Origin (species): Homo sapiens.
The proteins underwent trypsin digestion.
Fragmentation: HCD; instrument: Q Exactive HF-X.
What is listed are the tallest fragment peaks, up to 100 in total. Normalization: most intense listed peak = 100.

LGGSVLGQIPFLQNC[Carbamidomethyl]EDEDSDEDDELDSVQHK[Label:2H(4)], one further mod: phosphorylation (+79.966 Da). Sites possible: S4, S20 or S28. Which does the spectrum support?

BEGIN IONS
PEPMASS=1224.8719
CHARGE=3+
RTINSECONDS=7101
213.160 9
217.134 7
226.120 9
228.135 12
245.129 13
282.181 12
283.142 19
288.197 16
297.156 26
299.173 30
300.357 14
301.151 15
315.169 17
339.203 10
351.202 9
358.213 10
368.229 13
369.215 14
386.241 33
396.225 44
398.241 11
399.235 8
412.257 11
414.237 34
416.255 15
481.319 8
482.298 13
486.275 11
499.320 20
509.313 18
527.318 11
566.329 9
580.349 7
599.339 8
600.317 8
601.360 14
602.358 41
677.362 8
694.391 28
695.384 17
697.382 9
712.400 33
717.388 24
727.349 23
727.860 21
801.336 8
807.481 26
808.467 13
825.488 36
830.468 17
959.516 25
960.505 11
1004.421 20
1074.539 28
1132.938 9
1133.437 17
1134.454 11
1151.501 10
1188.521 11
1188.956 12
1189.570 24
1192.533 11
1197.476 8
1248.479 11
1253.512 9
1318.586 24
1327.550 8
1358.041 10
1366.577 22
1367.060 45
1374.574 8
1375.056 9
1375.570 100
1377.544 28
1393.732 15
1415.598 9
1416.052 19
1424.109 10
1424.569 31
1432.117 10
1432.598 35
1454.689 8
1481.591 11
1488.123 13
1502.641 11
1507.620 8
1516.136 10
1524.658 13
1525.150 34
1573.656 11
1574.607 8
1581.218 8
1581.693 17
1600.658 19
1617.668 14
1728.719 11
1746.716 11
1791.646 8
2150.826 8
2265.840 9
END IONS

The ion evidence from y5 at 602.358, y8 at 959.516 and y9 at 1074.539 matches a modified S20 and not a modification on S28. The ion evidence from b5 at 414.237, b8 at 712.400 and b9 at 825.488 matches a modified S20 and not a modification on S4. The modification lies on S20, hence LGGSVLGQIPFLQNC[Carbamidomethyl]EDEDS[Phospho]DEDDELDSVQHK[Label:2H(4)].

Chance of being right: 0.99
Peak labels:
- y2, 288.197
- y3, 416.255
- y5, 602.358
- y6, 717.388
- y7, 830.468
- y8, 959.516
- y9, 1074.539
- y10, 1189.570
- y13, 1600.658
- y23^2, 1424.569
- y26^2, 1573.656
- b3, 228.135
- b4, 315.169
- b5, 414.237
- b6, 527.318
- b8, 712.400
- b9, 825.488
- y3-NH3, 399.235
- y13-H3PO4, 1502.641
- y14-H3PO4, 1617.668
- y15-H3PO4, 1746.716
- y18-H3PO4, 2150.826
- y19-H3PO4^2, 1132.938
- y21-H3PO4^2, 1253.512
- y23-H3PO4^2, 1375.570
- y23-NH3^2, 1416.052
- y24-H3PO4^2, 1432.117
- y26-H3PO4^2, 1524.658
- y27-H3PO4^2, 1581.218
- b4-H2O, 297.156
- b5-H2O, 396.225
- b6-H2O, 509.313
- b7-H2O, 566.329
- b8-H2O, 694.391
- b8-NH3, 695.384
- b9-H2O, 807.481
- b9-NH3, 808.467
- a5, 386.241
- int VL, 213.160
- int PF-CO, 217.134
- int PF, 245.129
- int LGQ, 299.173
- int GGSV, 301.151
- int QIP, 339.203
- int IPF, 358.213
- int VLGQ, 398.241
- int LGQI, 412.257
- int QIPF, 486.275
- int PFLQN, 600.317
- y19-H3PO4^2 M+1, 1133.437
- y26-H3PO4^2 M+1, 1525.150